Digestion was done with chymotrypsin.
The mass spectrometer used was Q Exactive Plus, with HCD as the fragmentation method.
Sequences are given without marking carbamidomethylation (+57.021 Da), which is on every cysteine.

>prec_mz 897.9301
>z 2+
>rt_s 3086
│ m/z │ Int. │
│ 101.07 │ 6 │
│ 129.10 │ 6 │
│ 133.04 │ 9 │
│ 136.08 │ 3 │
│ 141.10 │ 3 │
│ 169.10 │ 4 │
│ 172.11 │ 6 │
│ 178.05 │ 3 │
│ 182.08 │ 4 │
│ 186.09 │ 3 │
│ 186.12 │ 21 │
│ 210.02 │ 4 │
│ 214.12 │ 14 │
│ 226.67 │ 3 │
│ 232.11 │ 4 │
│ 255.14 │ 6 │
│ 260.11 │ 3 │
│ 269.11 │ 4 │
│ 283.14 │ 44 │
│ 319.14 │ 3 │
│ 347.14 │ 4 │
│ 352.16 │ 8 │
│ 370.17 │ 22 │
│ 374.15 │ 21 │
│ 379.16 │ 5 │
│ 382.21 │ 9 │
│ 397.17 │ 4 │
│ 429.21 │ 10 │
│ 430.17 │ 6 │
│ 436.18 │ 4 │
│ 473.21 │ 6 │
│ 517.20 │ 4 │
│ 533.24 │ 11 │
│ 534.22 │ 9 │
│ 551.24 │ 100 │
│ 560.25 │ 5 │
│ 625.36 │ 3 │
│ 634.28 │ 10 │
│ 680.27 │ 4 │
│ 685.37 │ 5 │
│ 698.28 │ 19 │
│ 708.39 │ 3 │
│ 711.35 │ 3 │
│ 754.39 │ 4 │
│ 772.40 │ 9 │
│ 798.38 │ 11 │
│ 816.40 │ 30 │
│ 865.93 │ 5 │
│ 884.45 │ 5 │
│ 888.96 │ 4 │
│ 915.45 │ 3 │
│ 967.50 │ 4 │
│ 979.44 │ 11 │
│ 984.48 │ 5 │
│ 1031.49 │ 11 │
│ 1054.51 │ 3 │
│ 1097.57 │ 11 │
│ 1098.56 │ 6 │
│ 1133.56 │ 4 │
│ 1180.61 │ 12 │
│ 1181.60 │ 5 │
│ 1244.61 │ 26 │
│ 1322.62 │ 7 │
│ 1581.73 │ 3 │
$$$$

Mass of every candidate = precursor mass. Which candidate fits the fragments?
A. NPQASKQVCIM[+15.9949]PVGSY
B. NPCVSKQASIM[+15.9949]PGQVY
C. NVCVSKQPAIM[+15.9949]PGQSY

It is C, NVCVSKQPAIM[+15.9949]PGQSY. b and y ions with a match: 3 for A, 1 for B and 17 for C.

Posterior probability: 0.99
Identified fragments: 101.07 is Imm-Q, 133.04 is Imm-C(cam), 136.08 is Imm-Y, 141.10 is internal PA-CO, 169.10 is internal PA, 182.08 is y1, 186.09 is internal GQ, 186.12 is a2, 214.12 is b2, 232.11 is internal VC-CO, 260.11 is internal VC, 269.11 is y2, 283.14 is internal PGQ, 347.14 is internal CVS, 370.17 is internal PGQS, 374.15 is b3, 379.16 is y3-H2O, 397.17 is y3, 429.21 is internal PAIM[+15.9949], 430.17 is internal M[+15.9949]PGQ, 436.18 is y4-H2O, 473.21 is b4, 533.24 is y5-H2O, 534.22 is y5-NH3, 551.24 is y5, 560.25 is b5, 634.28 is y6-CH4SO, 680.27 is y6-H2O, 698.28 is y6, 711.35 is y13++, 798.38 is b7-H2O, 816.40 is b7, 865.93 is p-CH4SO++, 915.45 is y9-CH4SO, 979.44 is y9, 984.48 is b9, 1097.57 is b10, 1180.61 is b11-CH4SO, 1244.61 is b11, 1322.62 is y12, 1581.73 is y14